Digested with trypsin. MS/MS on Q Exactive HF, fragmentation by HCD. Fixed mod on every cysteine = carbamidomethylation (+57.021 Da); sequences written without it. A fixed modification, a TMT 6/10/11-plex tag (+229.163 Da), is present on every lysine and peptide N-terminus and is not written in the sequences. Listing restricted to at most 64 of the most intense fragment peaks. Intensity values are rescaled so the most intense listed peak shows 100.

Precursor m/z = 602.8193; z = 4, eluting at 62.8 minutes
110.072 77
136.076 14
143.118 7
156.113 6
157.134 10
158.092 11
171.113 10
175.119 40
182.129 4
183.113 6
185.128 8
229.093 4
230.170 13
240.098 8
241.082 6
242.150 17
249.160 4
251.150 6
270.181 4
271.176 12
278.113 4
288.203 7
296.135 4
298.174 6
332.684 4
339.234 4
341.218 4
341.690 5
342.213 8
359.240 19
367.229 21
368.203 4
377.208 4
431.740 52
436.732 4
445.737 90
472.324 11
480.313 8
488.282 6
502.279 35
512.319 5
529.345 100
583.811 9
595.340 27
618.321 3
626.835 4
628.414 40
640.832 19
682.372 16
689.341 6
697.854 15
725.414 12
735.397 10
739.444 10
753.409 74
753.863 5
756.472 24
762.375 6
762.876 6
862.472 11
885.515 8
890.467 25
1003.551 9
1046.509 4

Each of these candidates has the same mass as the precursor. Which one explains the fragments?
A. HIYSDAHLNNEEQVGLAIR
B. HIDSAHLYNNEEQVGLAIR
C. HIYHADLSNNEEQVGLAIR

Answer: B (HIDSAHLYNNEEQVGLAIR).

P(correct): 99%
Explained peaks:
y5: 529.345
b6(2+): 445.737
imm(H): 110.072
b5: 753.409
y6: 628.414
y1: 175.119
b7(2+): 502.279
b3: 595.340
b6: 890.467
y7: 756.472
b1: 367.229
y3: 359.240
b9(2+): 640.832
int. GLA: 242.150
b4: 682.372
b10(2+): 697.854
imm(Y): 136.076
tag ion: 230.170
a5: 725.414
y2-NH3: 271.176
a6: 862.472
y4: 472.324
y1-NH3: 158.092
int. GL: 171.113
int. LA-CO: 157.134
b5-H2O: 735.397
y7-NH3: 739.444
b8(2+): 583.811
b7: 1003.551
y3-NH3: 342.213
y8: 885.515
int. LA: 185.128
b2: 480.313
int. GL-CO: 143.118
y2: 288.203
b3(2+): 298.174
b11(2+) isotope: 762.876
int. HL: 251.150
b11(2+): 762.375
b10-NH3(2+): 689.341
y5-NH3: 512.319
b4(2+): 341.690
b11-NH3(2+): 753.863
int. YN: 278.113
a1: 339.234
b5(2+): 377.208
int. VGLA: 341.218
int. SAH: 296.135
b5-H2O(2+): 368.203
int. VGL: 270.181
int. NN: 229.093
b6-H2O(2+): 436.732
b4-H2O(2+): 332.684